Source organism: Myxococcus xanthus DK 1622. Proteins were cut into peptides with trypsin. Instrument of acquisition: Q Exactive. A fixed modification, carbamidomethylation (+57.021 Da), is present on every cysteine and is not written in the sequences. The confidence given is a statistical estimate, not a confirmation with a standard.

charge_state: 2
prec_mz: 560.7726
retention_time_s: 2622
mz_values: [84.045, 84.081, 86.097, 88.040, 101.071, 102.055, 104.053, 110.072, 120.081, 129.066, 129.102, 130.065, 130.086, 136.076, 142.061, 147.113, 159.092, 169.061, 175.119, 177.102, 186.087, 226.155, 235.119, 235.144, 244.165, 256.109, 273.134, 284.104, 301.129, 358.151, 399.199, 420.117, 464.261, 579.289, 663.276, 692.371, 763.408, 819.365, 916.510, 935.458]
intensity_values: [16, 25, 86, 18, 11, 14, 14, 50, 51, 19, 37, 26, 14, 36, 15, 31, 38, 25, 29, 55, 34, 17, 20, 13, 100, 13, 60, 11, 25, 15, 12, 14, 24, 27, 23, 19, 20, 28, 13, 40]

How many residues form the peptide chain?
It has 11 residues.

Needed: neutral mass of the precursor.
That works out to 1119.531 Da: (m/z − 1.00728) × 2.

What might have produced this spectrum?
GQGDALDAAFR - almost certain, 99%

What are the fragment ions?
imm(Q-NH3) at 84.05 | imm(L/I) at 86.10 | imm(D) at 88.04 | imm(Q) at 101.07 | imm(F) at 120.08 | b2-NH3 at 169.06 | y1 at 175.12 | b2 at 186.09 | y4 at 464.26 | y5 at 579.29 | y6 at 692.37 | y7 at 763.41 | y9 at 935.46

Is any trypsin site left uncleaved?
None were missed.

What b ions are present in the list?
b2.

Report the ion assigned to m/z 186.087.
m/z 186.087 is identified as b2, representing the first 2 residues (GQ), charge 1+.

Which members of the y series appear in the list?
y1, y4, y5, y6, y7 and y9.